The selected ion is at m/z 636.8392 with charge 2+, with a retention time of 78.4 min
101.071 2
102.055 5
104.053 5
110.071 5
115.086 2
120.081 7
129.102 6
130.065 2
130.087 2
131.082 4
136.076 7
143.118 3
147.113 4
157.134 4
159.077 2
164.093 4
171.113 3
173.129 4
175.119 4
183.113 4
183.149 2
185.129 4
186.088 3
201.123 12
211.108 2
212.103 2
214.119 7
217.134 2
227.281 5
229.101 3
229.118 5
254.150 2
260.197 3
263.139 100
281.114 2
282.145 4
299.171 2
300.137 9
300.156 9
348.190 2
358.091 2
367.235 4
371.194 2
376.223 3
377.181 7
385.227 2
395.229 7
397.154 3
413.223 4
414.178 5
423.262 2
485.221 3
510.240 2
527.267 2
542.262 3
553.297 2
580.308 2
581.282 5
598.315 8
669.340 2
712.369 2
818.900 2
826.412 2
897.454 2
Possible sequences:
  EVAIANPMALPF, 0.99
Error: +4.3 ppm
Cleavages seen: 6 of 11
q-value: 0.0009
Observed mass: 1271.664 Da
Peaks accounted for:
101.071 2 ?
102.055 5 a1
104.053 5 M immonium
110.071 5 ?
115.086 2 ?
120.081 7 F immonium
129.102 6 ?
130.065 2 ?
130.087 2 ?
131.082 4 ?
136.076 7 ?
143.118 3 int. VA-CO
147.113 4 ?
157.134 4 int. AI-CO
159.077 2 ?
164.093 4 ?
171.113 3 int. VA
173.129 4 ?
175.119 4 ?
183.113 4 ?
183.149 2 ?
185.129 4 int. AI
186.088 3 int. AN
201.123 12 a2
211.108 2 b2-H2O
212.103 2 int. NP
214.119 7 ?
217.134 2 ?
227.281 5 ?
229.101 3 int. PM
229.118 5 b2
254.150 2 ?
260.197 3 ?
263.139 100 y2
281.114 2 ?
282.145 4 b3-H2O
299.171 2 int. IAN
300.137 9 int. PMA
300.156 9 b3
348.190 2 ?
358.091 2 ?
367.235 4 ?
371.194 2 ?
376.223 3 y3
377.181 7 ?
385.227 2 ?
395.229 7 b4-H2O
397.154 3 ?
413.223 4 int. PMAL
414.178 5 int. ANPM
423.262 2 ?
485.221 3 ?
510.240 2 ?
527.267 2 ?
542.262 3 ?
553.297 2 ?
580.308 2 b6-H2O
581.282 5 ?
598.315 8 b6
669.340 2 ?
712.369 2 ?
818.900 2 ?
826.412 2 b8
897.454 2 b9

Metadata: Proteins were cut into peptides with trypsin. Tandem mass spectra were obtained by HCD.